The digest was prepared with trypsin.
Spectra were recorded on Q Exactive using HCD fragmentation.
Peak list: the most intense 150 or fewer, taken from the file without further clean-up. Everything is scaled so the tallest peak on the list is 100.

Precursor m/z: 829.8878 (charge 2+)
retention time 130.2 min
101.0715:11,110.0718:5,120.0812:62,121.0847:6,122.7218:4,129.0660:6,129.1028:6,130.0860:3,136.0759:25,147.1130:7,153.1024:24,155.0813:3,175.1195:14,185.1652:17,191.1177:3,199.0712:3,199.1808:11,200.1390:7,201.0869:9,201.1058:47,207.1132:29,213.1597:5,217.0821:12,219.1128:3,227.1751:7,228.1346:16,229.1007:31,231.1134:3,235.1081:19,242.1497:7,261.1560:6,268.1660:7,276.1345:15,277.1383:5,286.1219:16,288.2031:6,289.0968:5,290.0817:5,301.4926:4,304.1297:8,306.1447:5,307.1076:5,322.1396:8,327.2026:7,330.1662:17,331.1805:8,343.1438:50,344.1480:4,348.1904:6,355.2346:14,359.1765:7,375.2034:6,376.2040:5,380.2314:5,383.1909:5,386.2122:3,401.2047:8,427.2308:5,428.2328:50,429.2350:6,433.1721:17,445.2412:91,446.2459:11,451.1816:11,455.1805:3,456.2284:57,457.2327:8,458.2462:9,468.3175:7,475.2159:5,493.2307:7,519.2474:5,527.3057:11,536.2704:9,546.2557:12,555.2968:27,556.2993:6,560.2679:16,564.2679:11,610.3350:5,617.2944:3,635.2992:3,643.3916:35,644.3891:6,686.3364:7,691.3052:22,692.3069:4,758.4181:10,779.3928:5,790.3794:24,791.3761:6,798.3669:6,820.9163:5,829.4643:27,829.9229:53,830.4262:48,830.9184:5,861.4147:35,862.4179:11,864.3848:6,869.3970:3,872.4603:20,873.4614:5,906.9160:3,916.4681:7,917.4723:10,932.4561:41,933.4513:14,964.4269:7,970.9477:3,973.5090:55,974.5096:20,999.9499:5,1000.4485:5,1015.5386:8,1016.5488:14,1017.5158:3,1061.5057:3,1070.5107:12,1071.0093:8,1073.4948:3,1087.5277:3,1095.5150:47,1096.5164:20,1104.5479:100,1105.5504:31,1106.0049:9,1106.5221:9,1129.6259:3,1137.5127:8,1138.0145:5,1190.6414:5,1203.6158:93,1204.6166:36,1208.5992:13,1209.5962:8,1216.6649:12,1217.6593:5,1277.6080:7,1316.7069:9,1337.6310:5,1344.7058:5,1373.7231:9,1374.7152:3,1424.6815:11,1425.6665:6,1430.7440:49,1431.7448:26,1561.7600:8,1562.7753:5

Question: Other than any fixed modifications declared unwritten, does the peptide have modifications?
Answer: No.

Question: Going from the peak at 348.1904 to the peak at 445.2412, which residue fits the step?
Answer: Taking the difference yields 97.0508, in agreement with proline (P), residue mass 97.0528.

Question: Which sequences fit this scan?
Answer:
- AYSELYAAVMDPSNK, firm

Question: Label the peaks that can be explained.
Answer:
m/z 445.24: y4
m/z 1095.52: y10
m/z 932.46: y9
m/z 861.41: y8
m/z 207.11: a2
m/z 136.08: Imm-Y
m/z 790.38: y7
m/z 691.31: y6
m/z 1096.52: y10 iso1
m/z 235.11: b2
m/z 330.17: internal SEL
m/z 433.17: b4-H2O
m/z 560.27: y5
m/z 933.45: y9 iso1
m/z 1208.60: y11
m/z 546.26: b5-H2O
m/z 564.27: b5
m/z 446.25: y4 iso1
m/z 862.42: y8 iso1
m/z 1424.68: y13
m/z 451.18: b4
m/z 536.27: a5
m/z 304.13: b3-H2O
m/z 322.14: b3
m/z 1209.60: y11 iso1
m/z 147.11: y1
m/z 242.15: internal AAV
m/z 493.23: internal YSEL
m/z 798.37: b7
m/z 129.10: y1-H2O
m/z 348.19: y3
m/z 791.38: y7 iso1
m/z 261.16: y2
m/z 427.23: y4-H2O
m/z 1337.63: y12
m/z 306.14: internal YAA
m/z 692.31: y6 iso1
m/z 869.40: b8
m/z 130.09: y1-NH3